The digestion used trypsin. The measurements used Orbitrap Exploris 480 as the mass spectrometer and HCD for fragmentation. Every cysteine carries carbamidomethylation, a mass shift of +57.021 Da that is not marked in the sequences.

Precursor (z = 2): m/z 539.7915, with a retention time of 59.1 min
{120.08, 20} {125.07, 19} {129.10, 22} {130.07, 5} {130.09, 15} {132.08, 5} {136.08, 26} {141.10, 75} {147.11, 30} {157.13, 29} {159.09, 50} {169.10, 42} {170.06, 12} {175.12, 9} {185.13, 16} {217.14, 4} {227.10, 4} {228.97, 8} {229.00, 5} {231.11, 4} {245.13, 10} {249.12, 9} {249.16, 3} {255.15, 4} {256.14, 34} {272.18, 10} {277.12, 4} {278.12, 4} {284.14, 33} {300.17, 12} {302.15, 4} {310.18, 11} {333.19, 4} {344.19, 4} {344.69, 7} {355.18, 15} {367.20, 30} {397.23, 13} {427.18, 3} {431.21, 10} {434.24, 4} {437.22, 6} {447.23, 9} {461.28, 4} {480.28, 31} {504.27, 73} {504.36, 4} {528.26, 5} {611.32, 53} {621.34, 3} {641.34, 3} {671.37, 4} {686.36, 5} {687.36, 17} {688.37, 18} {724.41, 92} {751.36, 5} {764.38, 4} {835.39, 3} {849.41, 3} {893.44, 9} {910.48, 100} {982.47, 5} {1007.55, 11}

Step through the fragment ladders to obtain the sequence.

The neutral mass is 1077.568 Da for the 2+ precursor at m/z 539.7915.

y series from the C-terminal end, starting value H2O + H+ (19.018):
y1 147.11: +128.09 = K
y2 310.18: +163.07 = Y
y3 367.20: +57.02 = G
y4 480.28: +113.08 = L/I
y5 611.32: +131.04 = M
y6 724.41: +113.09 = L/I
y7 910.48: +186.07 = W
y8 1007.55: +97.07 = P
Intact peptide (MH+) less the final y ion: 71.03 = A

b series, N-terminal residue first, counted from a proton (1.007):
b2 169.10: +168.09 = a gap consistent with A + P
b3 355.18: +186.08 = W

Sequence matched: APWLMLGYK (theoretical mass 1077.568 Da). The ladders do not distinguish L from I.

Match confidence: near certain
Identified fragments: 147.11: y1 +K, 310.18: y2 +Y, 367.20: y3 +G, 480.28: y4 +L, 611.32: y5 +M, 724.41: y6 +L, 910.48: y7 +W, 1007.55: y8 +P, 504.27: y8^2, 169.10: b2 +AP, 355.18: b3 +W, 129.10: y1-18, 130.09: y1-17, 447.23: y7-17^2, 141.10: a2, 217.14: internal LM-28, 245.13: internal LM, 256.14: internal PW-28, 272.18: internal WL-28, 284.14: internal PW, 300.17: internal WL, 302.15: internal MLG, 397.23: internal PWL, 431.21: internal WLM, 528.26: internal PWLM, 641.34: internal PWLML, 136.08: imm. Y, 159.09: imm. W